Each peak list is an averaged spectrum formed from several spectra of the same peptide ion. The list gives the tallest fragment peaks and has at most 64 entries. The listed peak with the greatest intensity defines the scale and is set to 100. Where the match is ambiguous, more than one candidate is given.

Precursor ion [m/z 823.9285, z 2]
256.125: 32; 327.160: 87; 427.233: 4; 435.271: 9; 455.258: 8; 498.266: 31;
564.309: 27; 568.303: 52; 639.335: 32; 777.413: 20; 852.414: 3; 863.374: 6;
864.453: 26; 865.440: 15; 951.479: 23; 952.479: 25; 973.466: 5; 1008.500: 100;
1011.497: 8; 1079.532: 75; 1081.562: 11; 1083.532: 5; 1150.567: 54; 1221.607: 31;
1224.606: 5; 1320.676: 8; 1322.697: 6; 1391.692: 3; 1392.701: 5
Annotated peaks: y9 at 1008.500 | b4 at 327.160 | y10 at 1079.532 | y11 at 1150.567 | b7 at 568.303 | b3 at 256.125 | b8 at 639.335 | y12 at 1221.607 | y4 at 564.309 | y7 at 864.453 | y8 iso1 at 952.479 | y8 at 951.479 | y6 at 777.413 | y3 at 435.271 | y13 at 1320.676 | b13 at 1083.532 | y14 at 1391.692 | b11-H2O at 852.414
Proposed peptide: (+42.01)-AAAAVAAAGSSNVEFIR (prob. 0.99)
Modified residues: acetylation on the N-terminus; Bonds covered: 11 of 16; Stretches of unproven order: A1-A3, N12-V13, F15-R17

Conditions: The sample was sourced from Zea mays. Fragmentation used: CID.